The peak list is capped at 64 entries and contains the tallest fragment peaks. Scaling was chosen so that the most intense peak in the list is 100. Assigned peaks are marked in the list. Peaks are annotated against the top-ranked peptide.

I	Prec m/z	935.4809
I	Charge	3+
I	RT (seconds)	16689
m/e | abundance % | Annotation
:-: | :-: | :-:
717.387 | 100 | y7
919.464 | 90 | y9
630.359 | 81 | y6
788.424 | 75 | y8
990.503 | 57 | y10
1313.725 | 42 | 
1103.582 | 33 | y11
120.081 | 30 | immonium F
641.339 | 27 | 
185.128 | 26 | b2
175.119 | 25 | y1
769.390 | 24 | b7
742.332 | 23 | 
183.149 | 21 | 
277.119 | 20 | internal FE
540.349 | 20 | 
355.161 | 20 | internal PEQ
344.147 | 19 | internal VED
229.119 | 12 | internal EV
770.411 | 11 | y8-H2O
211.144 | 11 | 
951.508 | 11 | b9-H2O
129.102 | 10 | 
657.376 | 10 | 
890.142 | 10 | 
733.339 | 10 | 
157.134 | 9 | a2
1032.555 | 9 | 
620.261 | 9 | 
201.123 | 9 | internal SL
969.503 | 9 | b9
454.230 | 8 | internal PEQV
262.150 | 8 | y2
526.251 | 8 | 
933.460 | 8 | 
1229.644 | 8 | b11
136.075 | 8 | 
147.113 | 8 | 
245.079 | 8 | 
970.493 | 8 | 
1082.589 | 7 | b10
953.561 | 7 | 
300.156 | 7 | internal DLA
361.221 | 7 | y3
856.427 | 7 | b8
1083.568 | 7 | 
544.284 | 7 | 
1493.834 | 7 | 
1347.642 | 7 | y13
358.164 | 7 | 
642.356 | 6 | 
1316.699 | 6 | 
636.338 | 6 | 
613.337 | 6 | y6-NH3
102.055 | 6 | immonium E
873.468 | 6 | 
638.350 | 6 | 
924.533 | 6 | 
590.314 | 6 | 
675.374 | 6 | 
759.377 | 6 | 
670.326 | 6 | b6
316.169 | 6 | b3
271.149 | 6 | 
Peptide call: IAMPEQVSLLFEVEDLAMASPATVSR - high
Mass error: +2.6 ppm
Matched intensity: 68%
Bond coverage: 18 of 25
Source protein: Dynein axonemal heavy chain 2 (DNAH2, Q9P225)
Order not shown by the fragments: I1-A2, P4-Q6, E12-V13, E14-D15, P21-T23

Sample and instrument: The sample derives from Homo sapiens. Conditions of this sample: material: ejaculated spermatozoa. The proteins were cleaved with trypsin. Method used for fragmentation: HCD.